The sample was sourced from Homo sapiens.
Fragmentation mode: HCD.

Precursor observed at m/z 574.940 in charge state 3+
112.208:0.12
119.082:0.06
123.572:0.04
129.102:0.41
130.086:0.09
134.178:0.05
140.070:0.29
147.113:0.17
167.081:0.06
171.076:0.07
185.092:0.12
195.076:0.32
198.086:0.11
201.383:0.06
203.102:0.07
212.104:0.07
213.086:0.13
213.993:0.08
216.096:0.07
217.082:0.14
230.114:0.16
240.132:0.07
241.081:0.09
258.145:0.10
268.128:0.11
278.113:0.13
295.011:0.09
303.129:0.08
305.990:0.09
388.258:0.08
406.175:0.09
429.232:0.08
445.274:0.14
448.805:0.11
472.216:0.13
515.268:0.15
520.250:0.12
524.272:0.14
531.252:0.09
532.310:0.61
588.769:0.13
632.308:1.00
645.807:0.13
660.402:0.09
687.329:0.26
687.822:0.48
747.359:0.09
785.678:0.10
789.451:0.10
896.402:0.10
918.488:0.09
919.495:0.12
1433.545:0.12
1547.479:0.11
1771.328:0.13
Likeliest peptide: ETTQSEEEEKSGLGAK (confidence 99%)
Elemental formula: C69H115N19O32; Calculated monoisotopic mass: 1721.7956 Da; Share of listed intensity explained: 54%; Bond coverage: 9 of 15; Precursor neutral mass: 1721.798 Da
Ions assigned: 632.308 y_12++; 532.310 y_6; 687.822 y_13-NH3++; 129.102 y_1-H2O; 687.329 y_13-H2O++; 147.113 y_1; 230.114 int TQ; 515.268 y_10-H2O++; 445.274 y_5; 217.082 int SE; 524.272 y_10++; 213.086 b_2-H2O; 789.451 y_8; 258.145 y_3-NH3; 130.086 y_1-NH3; 918.488 y_9; 660.402 y_7; 388.258 y_4; 212.104 int TQ-H2O; 203.102 a_2